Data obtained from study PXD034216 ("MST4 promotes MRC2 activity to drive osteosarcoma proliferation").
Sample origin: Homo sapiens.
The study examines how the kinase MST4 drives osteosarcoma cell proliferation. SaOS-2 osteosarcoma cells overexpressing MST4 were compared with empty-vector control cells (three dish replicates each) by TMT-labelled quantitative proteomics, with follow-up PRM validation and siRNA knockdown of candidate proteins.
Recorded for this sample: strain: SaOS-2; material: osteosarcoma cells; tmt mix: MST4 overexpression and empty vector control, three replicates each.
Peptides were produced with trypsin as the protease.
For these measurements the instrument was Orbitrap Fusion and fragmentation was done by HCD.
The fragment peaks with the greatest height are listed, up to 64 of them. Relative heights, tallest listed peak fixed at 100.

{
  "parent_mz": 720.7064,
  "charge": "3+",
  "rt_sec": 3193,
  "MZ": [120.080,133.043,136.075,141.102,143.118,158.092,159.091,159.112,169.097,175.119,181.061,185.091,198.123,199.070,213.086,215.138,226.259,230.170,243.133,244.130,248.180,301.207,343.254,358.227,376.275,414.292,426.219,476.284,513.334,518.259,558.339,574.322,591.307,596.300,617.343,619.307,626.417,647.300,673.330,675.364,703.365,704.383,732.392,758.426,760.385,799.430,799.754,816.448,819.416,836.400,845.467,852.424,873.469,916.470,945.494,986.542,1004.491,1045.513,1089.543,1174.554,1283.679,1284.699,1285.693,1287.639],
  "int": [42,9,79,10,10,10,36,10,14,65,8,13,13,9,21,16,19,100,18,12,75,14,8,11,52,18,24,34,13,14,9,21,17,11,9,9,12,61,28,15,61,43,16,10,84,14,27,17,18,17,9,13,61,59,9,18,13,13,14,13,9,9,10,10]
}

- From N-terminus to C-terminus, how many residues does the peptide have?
  It contains 16 residues.

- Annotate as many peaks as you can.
  175.119 [y1 +R]; 476.284 [y4 +STI]; 591.307 [y5 +D]; 819.416 [y7 +DL]; 916.470 [y8 +P]; 1045.513 [y9 +E]; 1174.554 [y10 +E]; 1287.639 [y11 +L]; 358.227 [b1 +[TMT6plex]-Q]; 518.259 [b2 +C[Carbamidomethyl]]; 647.300 [b3 +E]; 760.385 [b4 +L]; 873.469 [b5 +L]; 986.542 [b6 +L]; 158.092 [y1-NH3]; 619.307 [a3]; 732.392 [a4]; 845.467 [a5]; 133.043 [imm(C(cam))]; 230.170 [whole tag]

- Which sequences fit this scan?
  [TMT6plex]-QC[Carbamidomethyl]ELLLEEPDLDSTIR
Assignment confidence: 99%

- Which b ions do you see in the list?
  b1, b2, b3, b4, b5 and b6.

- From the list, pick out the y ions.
  y1, y4, y5, y7, y8, y9, y10 and y11.

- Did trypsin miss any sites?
  It has none.

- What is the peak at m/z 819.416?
  Ion y7 is the peak at m/z 819.416: the last 7 residues (DLDSTIR), charge 1+.